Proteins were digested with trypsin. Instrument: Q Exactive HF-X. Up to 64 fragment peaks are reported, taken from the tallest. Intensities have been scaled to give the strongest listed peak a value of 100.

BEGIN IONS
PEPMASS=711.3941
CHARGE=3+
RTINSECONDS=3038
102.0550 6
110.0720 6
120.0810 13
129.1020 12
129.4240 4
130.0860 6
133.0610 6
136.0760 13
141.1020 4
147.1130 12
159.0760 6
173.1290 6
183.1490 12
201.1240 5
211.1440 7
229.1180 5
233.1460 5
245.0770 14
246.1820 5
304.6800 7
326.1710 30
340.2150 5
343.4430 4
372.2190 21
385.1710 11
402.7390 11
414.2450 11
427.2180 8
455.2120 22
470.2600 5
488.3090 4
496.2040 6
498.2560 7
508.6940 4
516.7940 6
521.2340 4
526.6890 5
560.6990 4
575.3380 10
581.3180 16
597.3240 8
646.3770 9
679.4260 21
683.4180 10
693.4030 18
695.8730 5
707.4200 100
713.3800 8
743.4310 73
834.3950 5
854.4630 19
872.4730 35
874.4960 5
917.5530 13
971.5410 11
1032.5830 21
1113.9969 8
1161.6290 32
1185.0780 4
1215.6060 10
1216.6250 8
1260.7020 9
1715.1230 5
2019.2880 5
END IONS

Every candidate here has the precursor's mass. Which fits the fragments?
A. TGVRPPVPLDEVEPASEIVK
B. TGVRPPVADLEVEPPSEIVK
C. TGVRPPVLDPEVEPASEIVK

Best fit: A

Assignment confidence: almost certain
Identified fragments: Imm-E = 102.0550 | y1-18 = 129.1020 | y1-17 = 130.0860 | y1 = 147.1130 | b2 = 159.0760 | int PL-28 = 183.1490 | int LD-28 = 201.1240 | int PL = 211.1440 | int LD = 229.1180 | int DE = 245.0770 | y2 = 246.1820 | b6(2+) = 304.6800 | int PLD = 326.1710 | y7(2+) = 372.2190 | int EPAS = 385.1710 | b8(2+) = 402.7390 | b4 = 414.2450 | int PLDE = 455.2120 | y4 = 488.3090 | int PASEI = 498.2560 | b10(2+) = 516.7940 | y5 = 575.3380 | b11(2+) = 581.3180 | int PASEIV = 597.3240 | y6 = 646.3770 | a7 = 679.4260 | b7 = 707.4200 | y13(2+) = 713.3800 | y7 = 743.4310 | y8-18 = 854.4630 | y8 = 872.4730 | b9 = 917.5530 | y9 = 971.5410 | b10 = 1032.5830 | b11 = 1161.6290 | y11 = 1215.6060 | b12 = 1260.7020